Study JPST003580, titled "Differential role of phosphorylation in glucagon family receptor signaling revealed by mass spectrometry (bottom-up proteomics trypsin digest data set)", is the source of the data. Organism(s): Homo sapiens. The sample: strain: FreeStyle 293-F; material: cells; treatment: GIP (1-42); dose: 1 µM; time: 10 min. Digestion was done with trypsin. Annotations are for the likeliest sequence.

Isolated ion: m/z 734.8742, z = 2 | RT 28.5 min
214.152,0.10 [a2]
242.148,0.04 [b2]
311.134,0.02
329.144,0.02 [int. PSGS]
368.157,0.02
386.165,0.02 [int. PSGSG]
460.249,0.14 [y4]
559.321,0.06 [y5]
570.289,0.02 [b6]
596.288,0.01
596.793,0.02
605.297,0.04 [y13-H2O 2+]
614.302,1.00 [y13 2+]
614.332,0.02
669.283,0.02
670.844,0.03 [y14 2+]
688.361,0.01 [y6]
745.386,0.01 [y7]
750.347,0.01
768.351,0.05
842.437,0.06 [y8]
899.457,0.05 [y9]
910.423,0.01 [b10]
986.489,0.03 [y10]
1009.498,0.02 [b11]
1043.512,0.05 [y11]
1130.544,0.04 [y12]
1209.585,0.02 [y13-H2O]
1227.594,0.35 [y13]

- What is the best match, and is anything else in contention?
  (cam)-ALPSGSGPGEVPTSR
Probability: 0.85

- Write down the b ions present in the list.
  b2, b6, b10 and b11.